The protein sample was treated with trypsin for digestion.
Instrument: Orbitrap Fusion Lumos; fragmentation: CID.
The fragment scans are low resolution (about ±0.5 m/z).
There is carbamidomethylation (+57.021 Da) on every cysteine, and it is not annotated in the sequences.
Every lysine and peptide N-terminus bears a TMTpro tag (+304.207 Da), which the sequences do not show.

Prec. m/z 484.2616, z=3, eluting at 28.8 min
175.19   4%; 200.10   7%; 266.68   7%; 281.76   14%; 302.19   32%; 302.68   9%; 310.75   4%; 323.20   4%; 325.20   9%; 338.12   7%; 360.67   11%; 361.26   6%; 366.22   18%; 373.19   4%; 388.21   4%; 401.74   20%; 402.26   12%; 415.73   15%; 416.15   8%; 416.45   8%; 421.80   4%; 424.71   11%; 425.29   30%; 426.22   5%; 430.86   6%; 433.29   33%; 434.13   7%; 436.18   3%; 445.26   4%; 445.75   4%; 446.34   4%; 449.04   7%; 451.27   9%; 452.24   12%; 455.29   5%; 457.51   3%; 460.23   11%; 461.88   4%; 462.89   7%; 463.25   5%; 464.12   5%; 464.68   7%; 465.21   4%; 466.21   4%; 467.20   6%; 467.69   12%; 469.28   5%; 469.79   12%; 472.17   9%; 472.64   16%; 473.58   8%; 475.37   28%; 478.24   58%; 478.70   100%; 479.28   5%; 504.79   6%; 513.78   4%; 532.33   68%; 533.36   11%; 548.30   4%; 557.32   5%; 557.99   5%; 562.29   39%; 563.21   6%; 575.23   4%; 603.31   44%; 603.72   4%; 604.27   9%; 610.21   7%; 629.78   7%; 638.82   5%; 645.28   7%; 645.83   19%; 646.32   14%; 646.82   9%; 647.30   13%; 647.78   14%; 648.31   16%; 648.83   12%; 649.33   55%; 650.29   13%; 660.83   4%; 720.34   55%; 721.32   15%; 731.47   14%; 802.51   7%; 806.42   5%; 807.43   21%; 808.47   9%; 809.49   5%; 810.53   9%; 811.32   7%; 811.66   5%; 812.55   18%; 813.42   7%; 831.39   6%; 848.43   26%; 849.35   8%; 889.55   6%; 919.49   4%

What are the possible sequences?
* QVAQASHSYR - confident

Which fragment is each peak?
532.33 b2 | 478.24 p-H2O^3+ | 649.33 y5 | 720.34 y6 | 603.31 b3 | 562.29 y4 | 433.29 b1 | 302.19 b3^2+ | 425.29 y3 | 848.43 y7 | 401.74 b5^2+ | 721.32 y6 13C | 415.73 y7-H2O^2+ | 281.76 y4^2+ | 731.47 b4 | 650.29 y5 13C | 533.36 b2 13C | 424.71 y7^2+ | 460.23 y8^2+ | 360.67 y6^2+ | 451.27 y8-H2O^2+ | 325.20 y5^2+ | 849.35 y7 13C | 802.51 b5 | 434.13 b1 13C | 338.12 y2 | 889.55 b6 | 563.21 y4 13C | 426.22 y3 13C | 557.32 b8^2+ | 638.82 b9^2+ | 175.19 y1 | 919.49 y8 | 513.78 b7^2+

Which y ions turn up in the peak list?
y1, y2, y3, y4, y5, y6, y7 and y8.

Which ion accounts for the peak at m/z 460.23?
The annotation at m/z 460.23 is y8^2+, which stands for the last 8 residues (AQASHSYR), charge 2+.

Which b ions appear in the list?
b1, b2, b3, b4, b5, b6, b7, b8 and b9.

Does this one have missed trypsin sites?
Missed sites: 0.